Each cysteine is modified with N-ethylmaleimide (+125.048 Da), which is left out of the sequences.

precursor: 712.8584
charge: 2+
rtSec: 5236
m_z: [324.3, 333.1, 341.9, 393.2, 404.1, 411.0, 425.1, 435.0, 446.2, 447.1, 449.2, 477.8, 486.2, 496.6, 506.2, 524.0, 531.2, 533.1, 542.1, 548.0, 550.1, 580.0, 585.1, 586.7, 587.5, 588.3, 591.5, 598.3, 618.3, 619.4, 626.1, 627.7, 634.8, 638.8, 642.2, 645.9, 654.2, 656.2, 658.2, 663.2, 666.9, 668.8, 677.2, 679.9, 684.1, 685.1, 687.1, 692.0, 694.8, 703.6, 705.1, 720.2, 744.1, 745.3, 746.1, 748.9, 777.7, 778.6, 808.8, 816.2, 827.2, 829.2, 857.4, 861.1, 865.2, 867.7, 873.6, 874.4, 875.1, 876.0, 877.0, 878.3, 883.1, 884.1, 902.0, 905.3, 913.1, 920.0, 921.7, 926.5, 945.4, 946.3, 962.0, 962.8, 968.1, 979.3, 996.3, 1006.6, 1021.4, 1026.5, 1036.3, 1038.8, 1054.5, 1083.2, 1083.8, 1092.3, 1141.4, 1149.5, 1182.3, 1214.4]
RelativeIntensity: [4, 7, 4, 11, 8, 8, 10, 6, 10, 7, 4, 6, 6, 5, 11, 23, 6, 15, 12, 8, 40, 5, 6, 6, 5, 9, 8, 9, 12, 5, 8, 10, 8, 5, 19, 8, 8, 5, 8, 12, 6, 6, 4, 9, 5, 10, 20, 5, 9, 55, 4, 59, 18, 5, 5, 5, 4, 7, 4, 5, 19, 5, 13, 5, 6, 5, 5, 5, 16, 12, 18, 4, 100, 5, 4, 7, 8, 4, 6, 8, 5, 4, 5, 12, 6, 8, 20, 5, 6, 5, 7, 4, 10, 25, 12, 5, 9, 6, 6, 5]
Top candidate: ELVSIYGLDEMR [secure]
Monoisotopic mass: 1423.7017 Da
Precursor mass error: +0.4 ppm
Matched intensity: 39%
Cleavages seen: 7 of 11
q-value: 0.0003
Precursor neutral mass: 1423.702 Da
Annotated peaks: 435.0 (y3); 550.1 (y4); 663.2 (y5); 720.2 (y6); 883.1 (y7); 996.3 (y8); 1083.2 (y9); 865.2 (y7-H2O); 979.3 (y8-NH3); 411.0 (b4-H2O); 524.0 (b5-H2O); 857.4 (b8-H2O); 533.1 (y4-NH3 or y9-H2O++); 542.1 (b5 or y9++); 703.6 (prec-H2O++); 884.1 (y7 isotope)

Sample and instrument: Proteolytic enzyme: trypsin. Precursors were fragmented using CID; instrument: Orbitrap Fusion Lumos. Fragment masses are of low resolution, good to about 0.5 m/z.